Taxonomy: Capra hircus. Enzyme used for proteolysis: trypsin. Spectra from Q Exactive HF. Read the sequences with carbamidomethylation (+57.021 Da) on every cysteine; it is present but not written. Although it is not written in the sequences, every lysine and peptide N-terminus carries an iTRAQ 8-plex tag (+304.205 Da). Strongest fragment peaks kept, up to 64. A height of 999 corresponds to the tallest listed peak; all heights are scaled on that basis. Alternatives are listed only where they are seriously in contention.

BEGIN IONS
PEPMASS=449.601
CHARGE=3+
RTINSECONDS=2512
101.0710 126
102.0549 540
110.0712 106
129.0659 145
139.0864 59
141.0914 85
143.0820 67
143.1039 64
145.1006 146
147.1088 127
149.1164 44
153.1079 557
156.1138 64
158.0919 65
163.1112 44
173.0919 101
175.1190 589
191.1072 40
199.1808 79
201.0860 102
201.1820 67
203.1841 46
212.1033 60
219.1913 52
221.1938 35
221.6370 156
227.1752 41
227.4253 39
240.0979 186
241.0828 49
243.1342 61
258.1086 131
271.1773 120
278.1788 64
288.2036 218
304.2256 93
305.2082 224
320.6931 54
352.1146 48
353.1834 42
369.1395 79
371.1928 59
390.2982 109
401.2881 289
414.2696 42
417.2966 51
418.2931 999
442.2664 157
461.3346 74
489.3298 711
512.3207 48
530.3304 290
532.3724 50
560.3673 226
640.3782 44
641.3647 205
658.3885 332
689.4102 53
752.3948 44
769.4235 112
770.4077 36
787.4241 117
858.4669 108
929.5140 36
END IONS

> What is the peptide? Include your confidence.
LAAEQELIR
Chance of being right: 99%
Alternatives: -

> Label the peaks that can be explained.
175.1190 [y1 +R], 288.2036 [y2 +I], 401.2881 [y3 +L], 530.3304 [y4 +E], 658.3885 [y5 +Q], 787.4241 [y6 +E], 858.4669 [y7 +A], 929.5140 [y8 +A], 418.2931 [b1 +L], 489.3298 [b2 +A], 560.3673 [b3 +A], 689.4102 [b4 +E], 158.0919 [y1-NH3], 271.1773 [y2-NH3], 512.3207 [y4-H2O], 640.3782 [y5-H2O], 641.3647 [y5-NH3], 320.6931 [y5-H2O++], 769.4235 [y6-H2O], 770.4077 [y6-NH3], 390.2982 [a1], 461.3346 [a2], 532.3724 [a3], 143.0820 [internal AA], 173.0919 [internal AE-CO], 199.1808 [internal LI-CO], 201.0860 [internal AE], 227.1752 [internal LI], 240.0979 [internal EQ-H2O], 243.1342 [internal EL], 258.1086 [internal EQ], 353.1834 [internal QEL-H2O], 371.1928 [internal QEL], 101.0710 [imm(Q)], 102.0549 [imm(E)]

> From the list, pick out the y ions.
y1, y2, y3, y4, y5, y6, y7 and y8.

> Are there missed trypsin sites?
Missed sites: 0.

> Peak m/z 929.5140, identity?
It is y8 at m/z 929.5140: the last 8 residues (AAEQELIR), charge 1+.